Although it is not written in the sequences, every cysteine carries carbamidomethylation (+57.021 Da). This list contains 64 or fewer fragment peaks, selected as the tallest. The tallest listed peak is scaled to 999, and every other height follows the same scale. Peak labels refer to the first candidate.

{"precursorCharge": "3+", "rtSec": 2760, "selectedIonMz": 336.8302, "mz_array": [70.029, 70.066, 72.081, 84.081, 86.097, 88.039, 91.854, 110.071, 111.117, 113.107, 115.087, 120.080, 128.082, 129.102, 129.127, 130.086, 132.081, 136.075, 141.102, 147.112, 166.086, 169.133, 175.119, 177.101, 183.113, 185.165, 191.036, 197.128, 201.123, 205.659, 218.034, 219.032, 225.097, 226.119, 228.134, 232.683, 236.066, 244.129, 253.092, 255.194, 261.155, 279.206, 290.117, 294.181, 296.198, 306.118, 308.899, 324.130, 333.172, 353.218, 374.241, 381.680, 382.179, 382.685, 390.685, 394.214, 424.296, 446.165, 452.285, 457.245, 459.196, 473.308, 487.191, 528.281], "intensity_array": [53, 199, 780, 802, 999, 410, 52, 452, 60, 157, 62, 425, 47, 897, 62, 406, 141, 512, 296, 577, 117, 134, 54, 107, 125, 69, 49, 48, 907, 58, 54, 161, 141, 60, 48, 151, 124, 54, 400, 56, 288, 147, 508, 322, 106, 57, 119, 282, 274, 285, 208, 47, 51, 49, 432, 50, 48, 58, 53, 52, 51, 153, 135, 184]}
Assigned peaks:
y1 147.112
y2 294.181
y3 457.245
y4 528.281
y5++ 333.172
y6++ 390.685
y1-H2O 129.102
y1-NH3 130.086
y6-H2O++ 381.680
y6-NH3++ 382.179
a1 88.039
a2 201.123
int(DH-CO) 225.097
int(DH) 253.092
int(DHA) 324.130
int(DHAY) 487.191
immonium K-NH3 84.081
immonium L/I 86.097
immonium H 110.071
immonium F 120.080
immonium Y 136.075
ID: DLDHAYFK, very strong
Molecular formula: C47H65N11O14
Mass error: -2.4 ppm
Cleavages seen: 6 of 7
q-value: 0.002
Protein: Clathrin heavy chain (CHC1, P22137)
Measured neutral mass: 1007.469 Da

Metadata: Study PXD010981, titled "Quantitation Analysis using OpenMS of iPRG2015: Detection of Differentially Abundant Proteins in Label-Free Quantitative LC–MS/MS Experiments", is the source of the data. Organism(s): Saccharomyces cerevisiae. Benchmark study testing how statistical analysis affects the detection of differentially abundant proteins in label-free LC-MS/MS. Four samples with a constant yeast tryptic digest background were spiked with six proteins at different known amounts, and each sample was analysed in three acquisitions. This project holds the OpenMS analysis exported to mzTab. Conditions of this sample: strain: S288c (ATCC 204508); material: tryptic digest of whole cells with spiked-in protein digests; spike-in mixture: sample 1. The protein sample was treated with trypsin for digestion. The instrument was Q Exactive, and the fragmentation method was HCD.